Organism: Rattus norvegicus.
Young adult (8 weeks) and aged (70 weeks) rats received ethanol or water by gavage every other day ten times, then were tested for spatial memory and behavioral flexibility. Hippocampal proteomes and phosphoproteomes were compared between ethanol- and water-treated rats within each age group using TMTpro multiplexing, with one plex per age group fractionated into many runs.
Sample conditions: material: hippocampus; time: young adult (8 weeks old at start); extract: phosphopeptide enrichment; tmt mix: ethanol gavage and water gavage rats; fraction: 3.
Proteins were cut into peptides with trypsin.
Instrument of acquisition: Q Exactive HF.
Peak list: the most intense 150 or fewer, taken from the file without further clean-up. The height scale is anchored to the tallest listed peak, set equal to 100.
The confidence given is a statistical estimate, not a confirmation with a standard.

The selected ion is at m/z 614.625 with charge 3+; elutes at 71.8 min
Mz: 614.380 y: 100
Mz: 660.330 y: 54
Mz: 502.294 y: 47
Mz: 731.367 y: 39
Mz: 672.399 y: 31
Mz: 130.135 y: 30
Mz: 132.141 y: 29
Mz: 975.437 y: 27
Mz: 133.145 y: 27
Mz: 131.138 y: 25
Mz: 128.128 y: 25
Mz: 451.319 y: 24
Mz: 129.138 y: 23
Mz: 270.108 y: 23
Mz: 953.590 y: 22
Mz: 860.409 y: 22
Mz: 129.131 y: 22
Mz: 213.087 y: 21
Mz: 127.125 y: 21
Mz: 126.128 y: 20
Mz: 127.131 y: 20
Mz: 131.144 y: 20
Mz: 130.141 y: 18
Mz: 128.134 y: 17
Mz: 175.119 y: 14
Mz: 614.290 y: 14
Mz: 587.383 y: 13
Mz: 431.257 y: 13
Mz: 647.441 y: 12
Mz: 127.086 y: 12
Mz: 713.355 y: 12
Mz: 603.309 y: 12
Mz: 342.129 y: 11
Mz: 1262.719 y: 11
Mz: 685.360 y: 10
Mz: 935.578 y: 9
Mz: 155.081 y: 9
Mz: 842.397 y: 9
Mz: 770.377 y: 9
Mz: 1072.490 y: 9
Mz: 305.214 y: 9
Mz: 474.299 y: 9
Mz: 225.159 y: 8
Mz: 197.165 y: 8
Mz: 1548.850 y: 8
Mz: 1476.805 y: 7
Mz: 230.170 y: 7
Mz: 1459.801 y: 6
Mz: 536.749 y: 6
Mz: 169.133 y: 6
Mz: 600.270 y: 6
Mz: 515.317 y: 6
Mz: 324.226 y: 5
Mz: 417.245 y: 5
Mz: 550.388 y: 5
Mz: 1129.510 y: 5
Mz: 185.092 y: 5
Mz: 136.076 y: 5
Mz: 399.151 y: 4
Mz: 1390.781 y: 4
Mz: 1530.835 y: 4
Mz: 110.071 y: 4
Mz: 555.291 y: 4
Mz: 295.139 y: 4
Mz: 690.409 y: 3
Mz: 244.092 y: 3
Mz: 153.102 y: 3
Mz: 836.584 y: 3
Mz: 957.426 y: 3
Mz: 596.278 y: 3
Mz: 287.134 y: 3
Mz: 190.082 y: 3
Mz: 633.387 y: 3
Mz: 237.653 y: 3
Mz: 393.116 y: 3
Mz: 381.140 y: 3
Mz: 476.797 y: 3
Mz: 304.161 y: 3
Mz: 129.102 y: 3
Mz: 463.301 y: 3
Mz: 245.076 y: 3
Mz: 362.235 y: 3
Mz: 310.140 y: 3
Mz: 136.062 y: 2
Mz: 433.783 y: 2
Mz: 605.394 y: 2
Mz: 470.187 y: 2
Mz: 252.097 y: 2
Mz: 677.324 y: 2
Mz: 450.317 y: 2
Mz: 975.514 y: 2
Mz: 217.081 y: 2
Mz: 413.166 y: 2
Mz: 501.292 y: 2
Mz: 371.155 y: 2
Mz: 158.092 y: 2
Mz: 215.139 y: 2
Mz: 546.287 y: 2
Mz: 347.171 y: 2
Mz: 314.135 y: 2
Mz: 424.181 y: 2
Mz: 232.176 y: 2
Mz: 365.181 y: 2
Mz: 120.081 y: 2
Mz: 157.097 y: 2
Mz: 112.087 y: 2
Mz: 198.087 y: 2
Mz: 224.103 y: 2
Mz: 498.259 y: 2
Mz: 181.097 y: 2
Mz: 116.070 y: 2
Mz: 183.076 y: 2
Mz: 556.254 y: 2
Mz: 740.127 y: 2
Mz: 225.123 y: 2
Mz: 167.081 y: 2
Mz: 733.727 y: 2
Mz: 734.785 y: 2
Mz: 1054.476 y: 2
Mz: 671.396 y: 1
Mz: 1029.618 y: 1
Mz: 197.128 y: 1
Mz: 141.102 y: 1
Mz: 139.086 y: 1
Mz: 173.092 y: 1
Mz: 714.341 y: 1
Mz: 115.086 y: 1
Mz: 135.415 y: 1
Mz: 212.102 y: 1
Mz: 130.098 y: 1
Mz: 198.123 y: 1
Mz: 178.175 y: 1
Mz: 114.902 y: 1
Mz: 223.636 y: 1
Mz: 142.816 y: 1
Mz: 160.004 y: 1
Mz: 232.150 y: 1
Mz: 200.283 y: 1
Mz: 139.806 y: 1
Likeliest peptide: (+304.21)-GS(+79.97)ALGPDEAGGELER
How sure: 0.99
PTMs: a TMTpro tag on the N-terminus and phosphorylation on S2; Formula: C67[13C]7H122N19[15N]2O31P; Intensity explained: 64%; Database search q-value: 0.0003
Annotation: imm R-NH3 (112.087); tag reporter (126.128); internal GP-CO (127.086); tag reporter (127.125); tag reporter (127.131); tag reporter (128.128); tag reporter (128.134); tag reporter (129.131); tag reporter (129.138); tag reporter (130.135); tag reporter (130.141); tag reporter (131.138); tag reporter (131.144); tag reporter (132.141); tag reporter (133.145); internal GP (155.081); y1-NH3+ (158.092); y1+ (175.119); internal PD-CO (185.092); internal PD (213.087); internal DE-CO (217.081); internal GGE (244.092); internal DE (245.076); internal GPD (270.108); y2-NH3+ (287.134); y2+ (304.161); whole tag (305.214); internal PDE (342.129); b1+ (362.235); internal GPDE (399.151); internal PDEA (413.166); y3+ (417.245); b2-H3PO4+ (431.257); internal PDEAG (470.187); b3-H3PO4+ (502.294); y10++ (536.749); y4+ (546.287); y11-H2O++ (556.254); b3+ (600.270); y5+ (603.309); y6+ (660.330); b5-H3PO4+ (672.399); a4+ (685.360); b4+ (713.355); y7-NH3+ (714.341); y7+ (731.367); b5+ (770.377); y8-H2O+ (842.397); y8+ (860.409); y9-H2O+ (957.426); y9+ (975.437); y10-H2O+ (1054.476); y10+ (1072.490); y11+ (1129.510)